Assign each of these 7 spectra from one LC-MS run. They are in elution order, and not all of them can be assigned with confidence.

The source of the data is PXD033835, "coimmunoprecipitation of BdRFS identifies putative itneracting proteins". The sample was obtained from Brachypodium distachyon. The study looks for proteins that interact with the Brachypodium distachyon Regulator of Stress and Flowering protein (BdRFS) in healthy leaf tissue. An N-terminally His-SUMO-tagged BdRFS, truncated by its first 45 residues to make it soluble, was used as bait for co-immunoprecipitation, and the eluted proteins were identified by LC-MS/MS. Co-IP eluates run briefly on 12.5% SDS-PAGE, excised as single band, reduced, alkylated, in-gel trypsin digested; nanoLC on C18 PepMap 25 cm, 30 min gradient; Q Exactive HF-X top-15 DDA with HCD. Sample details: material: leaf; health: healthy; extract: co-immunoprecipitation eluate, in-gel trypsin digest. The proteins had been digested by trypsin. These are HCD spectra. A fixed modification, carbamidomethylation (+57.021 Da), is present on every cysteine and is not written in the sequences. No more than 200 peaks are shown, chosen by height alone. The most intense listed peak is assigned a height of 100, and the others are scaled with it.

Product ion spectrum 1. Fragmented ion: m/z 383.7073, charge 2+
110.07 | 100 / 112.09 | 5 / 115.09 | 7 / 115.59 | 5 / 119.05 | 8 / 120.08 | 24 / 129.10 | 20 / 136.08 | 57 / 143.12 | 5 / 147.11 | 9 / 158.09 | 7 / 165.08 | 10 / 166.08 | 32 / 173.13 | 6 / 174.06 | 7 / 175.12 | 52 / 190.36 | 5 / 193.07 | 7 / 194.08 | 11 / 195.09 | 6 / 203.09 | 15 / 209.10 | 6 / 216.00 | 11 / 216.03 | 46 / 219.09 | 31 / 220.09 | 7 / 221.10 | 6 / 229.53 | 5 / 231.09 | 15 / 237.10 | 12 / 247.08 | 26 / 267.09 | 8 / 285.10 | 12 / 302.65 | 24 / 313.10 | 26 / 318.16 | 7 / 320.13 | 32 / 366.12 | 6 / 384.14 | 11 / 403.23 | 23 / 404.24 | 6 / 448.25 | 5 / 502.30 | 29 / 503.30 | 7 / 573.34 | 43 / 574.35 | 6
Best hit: unidentified

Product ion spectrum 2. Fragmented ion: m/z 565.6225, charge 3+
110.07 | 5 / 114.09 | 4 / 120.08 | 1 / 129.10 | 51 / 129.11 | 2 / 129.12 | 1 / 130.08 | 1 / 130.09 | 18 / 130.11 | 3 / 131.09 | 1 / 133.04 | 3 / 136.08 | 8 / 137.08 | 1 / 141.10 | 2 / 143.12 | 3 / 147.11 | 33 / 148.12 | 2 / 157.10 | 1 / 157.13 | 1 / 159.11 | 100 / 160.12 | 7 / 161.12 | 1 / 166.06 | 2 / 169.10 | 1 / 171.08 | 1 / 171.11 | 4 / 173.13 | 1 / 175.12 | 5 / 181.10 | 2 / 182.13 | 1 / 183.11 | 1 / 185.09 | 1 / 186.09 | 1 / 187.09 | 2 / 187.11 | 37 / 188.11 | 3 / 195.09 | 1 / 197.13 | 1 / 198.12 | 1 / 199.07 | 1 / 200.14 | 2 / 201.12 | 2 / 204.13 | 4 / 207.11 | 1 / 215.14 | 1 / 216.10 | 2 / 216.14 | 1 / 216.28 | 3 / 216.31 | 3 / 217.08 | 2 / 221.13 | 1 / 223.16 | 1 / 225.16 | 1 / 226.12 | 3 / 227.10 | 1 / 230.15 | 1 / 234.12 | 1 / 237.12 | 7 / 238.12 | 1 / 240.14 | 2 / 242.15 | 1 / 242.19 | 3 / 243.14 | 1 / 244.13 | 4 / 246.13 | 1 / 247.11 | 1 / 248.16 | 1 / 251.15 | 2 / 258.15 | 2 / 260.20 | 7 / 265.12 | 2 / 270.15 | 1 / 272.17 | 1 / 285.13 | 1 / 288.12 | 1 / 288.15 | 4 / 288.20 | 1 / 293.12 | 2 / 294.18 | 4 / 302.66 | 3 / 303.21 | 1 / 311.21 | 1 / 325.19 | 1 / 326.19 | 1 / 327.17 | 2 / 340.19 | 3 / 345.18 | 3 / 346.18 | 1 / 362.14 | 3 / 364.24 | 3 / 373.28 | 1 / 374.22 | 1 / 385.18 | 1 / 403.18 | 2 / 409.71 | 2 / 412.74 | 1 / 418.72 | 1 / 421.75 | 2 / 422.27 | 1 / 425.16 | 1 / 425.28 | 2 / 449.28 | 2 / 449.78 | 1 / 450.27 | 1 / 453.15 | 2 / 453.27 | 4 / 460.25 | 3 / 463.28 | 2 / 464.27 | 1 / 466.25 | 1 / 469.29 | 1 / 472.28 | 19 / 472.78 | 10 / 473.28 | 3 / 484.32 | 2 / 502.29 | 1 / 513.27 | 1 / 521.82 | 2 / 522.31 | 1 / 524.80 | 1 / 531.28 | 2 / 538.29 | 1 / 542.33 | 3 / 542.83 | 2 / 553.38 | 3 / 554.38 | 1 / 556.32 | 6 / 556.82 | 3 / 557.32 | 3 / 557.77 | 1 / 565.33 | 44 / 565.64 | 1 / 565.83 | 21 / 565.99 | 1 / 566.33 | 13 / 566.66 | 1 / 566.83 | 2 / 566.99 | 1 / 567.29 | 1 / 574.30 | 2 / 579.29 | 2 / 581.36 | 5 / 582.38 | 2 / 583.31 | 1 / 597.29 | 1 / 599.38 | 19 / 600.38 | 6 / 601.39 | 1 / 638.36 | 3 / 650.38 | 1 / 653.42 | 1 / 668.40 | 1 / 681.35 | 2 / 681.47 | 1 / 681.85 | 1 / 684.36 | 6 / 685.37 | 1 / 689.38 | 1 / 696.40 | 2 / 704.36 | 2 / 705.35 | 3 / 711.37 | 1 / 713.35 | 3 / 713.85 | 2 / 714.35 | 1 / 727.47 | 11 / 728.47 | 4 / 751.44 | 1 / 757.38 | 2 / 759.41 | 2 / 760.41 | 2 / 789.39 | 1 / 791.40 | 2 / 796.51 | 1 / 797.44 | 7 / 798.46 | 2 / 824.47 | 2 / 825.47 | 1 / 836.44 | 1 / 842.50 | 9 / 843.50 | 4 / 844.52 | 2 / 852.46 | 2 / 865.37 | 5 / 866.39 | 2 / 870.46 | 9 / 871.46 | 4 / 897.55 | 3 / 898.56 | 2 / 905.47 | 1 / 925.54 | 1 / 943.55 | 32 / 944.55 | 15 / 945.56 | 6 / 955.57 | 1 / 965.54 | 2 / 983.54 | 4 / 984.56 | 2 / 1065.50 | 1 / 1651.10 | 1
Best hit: LGVTMKNDEKDLM(ox)GK
Chance of being right: 20%
Could also be: LGVTM(ox)KNDEKDLMGK, probability 10%; other, probability 70%
Matched peaks (best match):
| m/z | ion |
|---|---|
| 147.11 | y1 |
| 204.13 | y2 |
| 579.29 | y5 |
| 836.44 | y7 |
| 418.72 | y7(2+) |
| 1065.50 | y9 |
| 597.29 | y10(2+) |
| 713.35 | y12(2+) |
| 791.40 | y14(2+) |
| 171.11 | b2 |
| 129.10 | y1-H2O |
| 130.09 | y1-NH3 |
| 187.11 | y2-NH3 |
| 689.38 | y6-H2O |
| 409.71 | y7-H2O(2+) |
| 681.35 | y12-CH4SO(2+) |
| 143.12 | a2 |
| 242.19 | a3 |
| 131.09 | y1-NH3+i |
| 148.12 | y1+i |
| 188.11 | y2-NH3+i |
| 681.85 | y12-CH4SO(2+)+i |
| 713.85 | y12(2+)+i |
| 714.35 | y12(2+)+2i |

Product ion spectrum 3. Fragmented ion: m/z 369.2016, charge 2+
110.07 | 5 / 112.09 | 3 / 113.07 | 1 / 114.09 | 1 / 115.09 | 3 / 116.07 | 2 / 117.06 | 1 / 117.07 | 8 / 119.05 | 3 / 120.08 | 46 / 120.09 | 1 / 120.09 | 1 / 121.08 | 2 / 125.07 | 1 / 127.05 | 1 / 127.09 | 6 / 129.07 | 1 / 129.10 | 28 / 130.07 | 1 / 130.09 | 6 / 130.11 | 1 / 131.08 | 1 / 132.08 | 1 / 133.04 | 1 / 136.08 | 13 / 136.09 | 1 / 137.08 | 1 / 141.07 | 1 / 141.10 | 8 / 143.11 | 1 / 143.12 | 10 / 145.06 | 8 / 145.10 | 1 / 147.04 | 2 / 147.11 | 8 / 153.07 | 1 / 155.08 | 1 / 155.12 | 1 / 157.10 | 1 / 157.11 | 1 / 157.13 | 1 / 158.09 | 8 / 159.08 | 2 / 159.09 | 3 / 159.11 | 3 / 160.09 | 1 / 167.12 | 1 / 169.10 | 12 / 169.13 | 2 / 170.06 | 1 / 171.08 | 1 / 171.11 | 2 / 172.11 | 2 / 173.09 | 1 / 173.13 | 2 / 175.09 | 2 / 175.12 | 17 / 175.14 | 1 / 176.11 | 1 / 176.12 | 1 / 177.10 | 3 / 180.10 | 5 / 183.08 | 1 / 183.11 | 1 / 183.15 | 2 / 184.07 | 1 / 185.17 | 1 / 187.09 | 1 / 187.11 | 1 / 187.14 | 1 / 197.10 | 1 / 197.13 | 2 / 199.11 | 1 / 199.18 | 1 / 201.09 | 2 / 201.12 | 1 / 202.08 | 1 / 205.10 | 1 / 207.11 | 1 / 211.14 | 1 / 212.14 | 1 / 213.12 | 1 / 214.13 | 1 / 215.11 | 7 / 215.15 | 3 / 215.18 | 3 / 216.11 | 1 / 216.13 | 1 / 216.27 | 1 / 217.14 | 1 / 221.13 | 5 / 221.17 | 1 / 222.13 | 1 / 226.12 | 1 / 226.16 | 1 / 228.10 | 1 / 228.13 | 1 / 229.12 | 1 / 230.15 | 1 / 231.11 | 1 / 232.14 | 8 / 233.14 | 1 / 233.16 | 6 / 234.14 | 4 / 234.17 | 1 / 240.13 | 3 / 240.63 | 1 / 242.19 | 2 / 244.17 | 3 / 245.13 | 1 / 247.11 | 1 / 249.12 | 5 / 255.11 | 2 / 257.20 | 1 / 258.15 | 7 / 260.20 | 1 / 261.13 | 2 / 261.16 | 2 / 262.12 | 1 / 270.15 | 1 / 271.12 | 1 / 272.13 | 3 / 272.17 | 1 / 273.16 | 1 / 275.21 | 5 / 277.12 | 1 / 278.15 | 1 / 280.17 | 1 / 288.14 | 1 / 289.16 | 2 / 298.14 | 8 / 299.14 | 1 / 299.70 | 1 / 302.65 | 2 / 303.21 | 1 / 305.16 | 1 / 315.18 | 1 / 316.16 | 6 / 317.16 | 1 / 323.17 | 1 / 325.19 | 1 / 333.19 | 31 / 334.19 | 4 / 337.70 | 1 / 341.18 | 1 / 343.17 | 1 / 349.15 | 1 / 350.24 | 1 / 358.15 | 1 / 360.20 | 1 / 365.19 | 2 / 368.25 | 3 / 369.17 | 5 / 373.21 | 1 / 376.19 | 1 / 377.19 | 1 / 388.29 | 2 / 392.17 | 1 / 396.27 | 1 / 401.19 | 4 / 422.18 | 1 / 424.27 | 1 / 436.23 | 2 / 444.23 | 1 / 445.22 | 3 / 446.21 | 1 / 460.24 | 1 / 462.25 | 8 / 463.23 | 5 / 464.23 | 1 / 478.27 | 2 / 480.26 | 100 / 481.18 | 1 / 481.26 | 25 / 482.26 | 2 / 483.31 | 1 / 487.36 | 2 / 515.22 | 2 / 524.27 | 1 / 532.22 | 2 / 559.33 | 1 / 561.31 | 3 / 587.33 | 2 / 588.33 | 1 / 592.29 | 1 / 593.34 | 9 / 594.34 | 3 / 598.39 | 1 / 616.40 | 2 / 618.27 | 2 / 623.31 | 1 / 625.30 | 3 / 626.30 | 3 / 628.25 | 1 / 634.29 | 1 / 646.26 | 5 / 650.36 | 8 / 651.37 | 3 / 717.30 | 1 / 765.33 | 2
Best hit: SGIFTGR
Chance of being right: 95%
Modified residues: none
Molecular formula: C32H52N10O10
Precursor error: +2.5 ppm
Residues whose order the peaks leave open: none
Matched peaks:
| m/z | ion |
|---|---|
| 175.12 | y1 |
| 232.14 | y2 |
| 333.19 | y3 |
| 480.26 | y4 |
| 593.34 | y5 |
| 650.36 | y6 |
| 145.06 | b2 |
| 258.15 | b3 |
| 157.11 | y1-H2O |
| 158.09 | y1-NH3 |
| 214.13 | y2-H2O |
| 215.11 | y2-NH3 |
| 315.18 | y3-H2O |
| 316.16 | y3-NH3 |
| 462.25 | y4-H2O |
| 463.23 | y4-NH3 |
| 127.05 | b2-H2O |
| 240.13 | b3-H2O |
| 117.07 | a2 |
| 230.15 | a3 |
| 360.20 | parent-H2O(2+) |
| 131.08 | int TG-CO |
| 141.07 | int TG-H2O |
| 143.12 | int GI-CO |
| 159.08 | int TG |
| 171.11 | int GI |
| 221.13 | int FT-CO |
| 231.11 | int FT-H2O |
| 233.16 | int IF-CO |
| 249.12 | int FT |
| 261.16 | int IF |
| 112.09 | imm. R-NH3 |
| 120.08 | imm. F |
| 121.08 | imm. F+i |
| 176.12 | y1+i |
| 216.11 | y2-NH3+i |
| 234.17 | int IF-CO+i |
| 317.16 | y3-NH3+i |
| 334.19 | y3+i |
| 464.23 | y4-NH3+i |
| 481.26 | y4+i |
| 482.26 | y4+2i |
| 594.34 | y5+i |
| 651.37 | y6+i |

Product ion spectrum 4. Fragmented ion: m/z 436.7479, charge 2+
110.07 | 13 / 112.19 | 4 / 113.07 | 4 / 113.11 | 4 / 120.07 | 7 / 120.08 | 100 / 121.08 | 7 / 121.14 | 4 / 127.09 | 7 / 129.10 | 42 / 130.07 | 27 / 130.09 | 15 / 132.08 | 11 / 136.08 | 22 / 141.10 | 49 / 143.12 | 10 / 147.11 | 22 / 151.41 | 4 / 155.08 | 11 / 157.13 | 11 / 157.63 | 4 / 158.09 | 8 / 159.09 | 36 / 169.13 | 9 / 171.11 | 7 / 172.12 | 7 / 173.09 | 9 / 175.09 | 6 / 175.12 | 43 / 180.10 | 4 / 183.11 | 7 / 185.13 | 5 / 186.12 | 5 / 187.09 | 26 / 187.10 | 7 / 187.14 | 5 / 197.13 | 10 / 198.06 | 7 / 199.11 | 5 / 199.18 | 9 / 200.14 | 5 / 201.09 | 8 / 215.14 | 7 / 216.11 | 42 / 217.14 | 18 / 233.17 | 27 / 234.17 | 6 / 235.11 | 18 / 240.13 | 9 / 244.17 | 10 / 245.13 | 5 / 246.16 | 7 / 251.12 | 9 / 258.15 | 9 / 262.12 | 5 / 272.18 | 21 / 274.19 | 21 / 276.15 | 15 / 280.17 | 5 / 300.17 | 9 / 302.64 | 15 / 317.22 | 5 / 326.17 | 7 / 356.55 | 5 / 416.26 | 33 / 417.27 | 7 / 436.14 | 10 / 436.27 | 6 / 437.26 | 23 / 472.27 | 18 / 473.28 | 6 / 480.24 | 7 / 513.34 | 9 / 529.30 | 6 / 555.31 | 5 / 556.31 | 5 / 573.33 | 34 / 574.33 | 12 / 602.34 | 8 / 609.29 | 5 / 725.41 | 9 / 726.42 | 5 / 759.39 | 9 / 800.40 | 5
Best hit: LWTPVEK
Chance of being right: 85%
Could also be: other, probability 15%
Modified residues: none
Molecular formula: C42H65N9O11
Precursor error: +1.0 ppm
Residues whose order the peaks leave open: P4-V5
Matched peaks:
| m/z | ion |
|---|---|
| 147.11 | y1 |
| 276.15 | y2 |
| 472.27 | y4 |
| 573.33 | y5 |
| 759.39 | y6 |
| 300.17 | b2 |
| 129.10 | y1-H2O |
| 130.09 | y1-NH3 |
| 258.15 | y2-H2O |
| 555.31 | y5-H2O |
| 272.18 | a2 |
| 159.09 | imm. W |
| 473.28 | y4+i |
| 574.33 | y5+i |

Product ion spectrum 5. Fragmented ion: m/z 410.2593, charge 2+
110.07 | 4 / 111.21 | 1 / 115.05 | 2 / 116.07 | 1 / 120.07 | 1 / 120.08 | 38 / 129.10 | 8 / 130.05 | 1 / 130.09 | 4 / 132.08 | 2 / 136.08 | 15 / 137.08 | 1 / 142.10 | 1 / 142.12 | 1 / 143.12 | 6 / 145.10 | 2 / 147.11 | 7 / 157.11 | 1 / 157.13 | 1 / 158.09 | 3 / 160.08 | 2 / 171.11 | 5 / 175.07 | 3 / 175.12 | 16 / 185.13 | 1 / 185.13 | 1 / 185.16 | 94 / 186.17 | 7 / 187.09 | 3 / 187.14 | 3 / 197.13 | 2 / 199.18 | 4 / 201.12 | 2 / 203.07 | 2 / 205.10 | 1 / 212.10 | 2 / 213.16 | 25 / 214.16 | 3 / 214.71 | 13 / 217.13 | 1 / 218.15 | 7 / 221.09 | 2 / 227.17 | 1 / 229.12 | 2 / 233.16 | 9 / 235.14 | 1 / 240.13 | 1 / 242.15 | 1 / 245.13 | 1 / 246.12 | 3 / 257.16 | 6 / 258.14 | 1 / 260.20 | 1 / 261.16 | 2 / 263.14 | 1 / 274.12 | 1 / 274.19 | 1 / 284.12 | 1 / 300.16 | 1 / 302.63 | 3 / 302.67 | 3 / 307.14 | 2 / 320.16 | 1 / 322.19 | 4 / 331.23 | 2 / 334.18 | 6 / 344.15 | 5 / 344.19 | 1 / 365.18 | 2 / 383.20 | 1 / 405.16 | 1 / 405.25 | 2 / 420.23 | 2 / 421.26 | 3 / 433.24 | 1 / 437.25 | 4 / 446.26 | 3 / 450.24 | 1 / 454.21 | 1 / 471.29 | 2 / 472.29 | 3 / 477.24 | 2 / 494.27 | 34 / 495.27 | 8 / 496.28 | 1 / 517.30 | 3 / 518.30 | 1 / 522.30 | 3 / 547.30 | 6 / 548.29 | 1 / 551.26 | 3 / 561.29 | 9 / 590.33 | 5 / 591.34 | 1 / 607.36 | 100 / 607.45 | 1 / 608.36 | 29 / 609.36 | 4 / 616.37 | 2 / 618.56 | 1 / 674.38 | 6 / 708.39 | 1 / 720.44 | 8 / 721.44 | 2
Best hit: VILGYVR
Chance of being right: 95%
Modified residues: none
Molecular formula: C39H66N10O9
Precursor error: +3.2 ppm
Residues whose order the peaks leave open: none
Matched peaks:
| m/z | ion |
|---|---|
| 175.12 | y1 |
| 274.19 | y2 |
| 437.25 | y3 |
| 494.27 | y4 |
| 607.36 | y5 |
| 720.44 | y6 |
| 213.16 | b2 |
| 157.11 | y1-H2O |
| 158.09 | y1-NH3 |
| 257.16 | y2-NH3 |
| 420.23 | y3-NH3 |
| 477.24 | y4-NH3 |
| 590.33 | y5-NH3 |
| 185.16 | a2 |
| 143.12 | int LG-CO |
| 171.11 | int LG |
| 199.18 | int IL-CO |
| 221.09 | int GY |
| 227.17 | int IL |
| 235.14 | int YV-CO |
| 263.14 | int YV |
| 320.16 | int GYV |
| 334.18 | int LGY |
| 136.08 | imm. Y |
| 137.08 | imm. Y+i |
| 186.17 | a2+i |
| 214.16 | b2+i |
| 495.27 | y4+i |
| 496.28 | y4+2i |
| 591.34 | y5-NH3+i |
| 608.36 | y5+i |
| 609.36 | y5+2i |
| 721.44 | y6+i |

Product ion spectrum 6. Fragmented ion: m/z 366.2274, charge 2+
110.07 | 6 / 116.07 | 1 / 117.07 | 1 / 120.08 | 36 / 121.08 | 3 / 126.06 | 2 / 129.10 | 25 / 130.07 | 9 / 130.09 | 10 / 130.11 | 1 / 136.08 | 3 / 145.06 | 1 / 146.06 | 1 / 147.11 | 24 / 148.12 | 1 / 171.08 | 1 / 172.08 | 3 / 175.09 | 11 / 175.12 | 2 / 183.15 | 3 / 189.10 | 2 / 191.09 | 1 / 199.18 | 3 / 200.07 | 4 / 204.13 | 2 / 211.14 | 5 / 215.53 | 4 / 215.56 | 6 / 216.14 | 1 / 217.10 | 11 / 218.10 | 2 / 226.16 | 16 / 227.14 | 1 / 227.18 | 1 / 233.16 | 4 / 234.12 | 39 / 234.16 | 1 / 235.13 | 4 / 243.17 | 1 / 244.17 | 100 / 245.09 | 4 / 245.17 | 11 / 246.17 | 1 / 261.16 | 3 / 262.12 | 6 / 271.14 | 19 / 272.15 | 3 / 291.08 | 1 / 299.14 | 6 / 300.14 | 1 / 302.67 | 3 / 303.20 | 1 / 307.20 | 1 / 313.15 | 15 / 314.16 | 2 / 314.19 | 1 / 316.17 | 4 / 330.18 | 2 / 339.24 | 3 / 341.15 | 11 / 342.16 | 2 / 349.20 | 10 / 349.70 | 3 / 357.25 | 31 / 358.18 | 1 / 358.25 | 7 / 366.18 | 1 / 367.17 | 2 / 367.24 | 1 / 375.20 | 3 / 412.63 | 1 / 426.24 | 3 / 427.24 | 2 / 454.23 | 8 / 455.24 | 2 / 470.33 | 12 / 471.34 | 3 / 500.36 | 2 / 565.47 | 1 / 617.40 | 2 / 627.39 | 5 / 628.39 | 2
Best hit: FGGLIPK
Chance of being right: 40%
Could also be: other, probability 60%
Matched peaks:
| m/z | ion |
|---|---|
| 147.11 | y1 |
| 244.17 | y2 |
| 357.25 | y3 |
| 470.33 | y4 |
| 262.12 | b3 |
| 375.20 | b4 |
| 129.10 | y1-H2O |
| 130.09 | y1-NH3 |
| 226.16 | y2-H2O |
| 227.14 | y2-NH3 |
| 339.24 | y3-H2O |
| 234.12 | a3 |
| 183.15 | int IP-CO |
| 199.18 | int LI-CO |
| 211.14 | int IP |
| 227.18 | int LI |
| 120.08 | imm. F |
| 121.08 | imm. F+i |
| 130.11 | y1-H2O+i |
| 148.12 | y1+i |
| 235.13 | a3+i |
| 245.17 | y2+i |
| 246.17 | y2+2i |
| 358.25 | y3+i |
| 471.34 | y4+i |

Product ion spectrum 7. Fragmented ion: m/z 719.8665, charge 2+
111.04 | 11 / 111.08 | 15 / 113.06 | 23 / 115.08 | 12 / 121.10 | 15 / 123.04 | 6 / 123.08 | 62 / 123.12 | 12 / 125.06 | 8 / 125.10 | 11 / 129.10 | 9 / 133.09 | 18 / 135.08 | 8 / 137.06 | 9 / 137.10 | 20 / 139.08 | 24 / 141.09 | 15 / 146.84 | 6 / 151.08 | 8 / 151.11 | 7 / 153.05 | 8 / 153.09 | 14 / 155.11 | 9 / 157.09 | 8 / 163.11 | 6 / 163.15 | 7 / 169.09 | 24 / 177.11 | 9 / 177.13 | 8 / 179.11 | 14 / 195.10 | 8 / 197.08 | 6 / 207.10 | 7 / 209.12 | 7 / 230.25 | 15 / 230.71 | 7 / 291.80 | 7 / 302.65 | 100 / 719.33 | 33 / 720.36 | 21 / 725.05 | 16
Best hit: no reliable match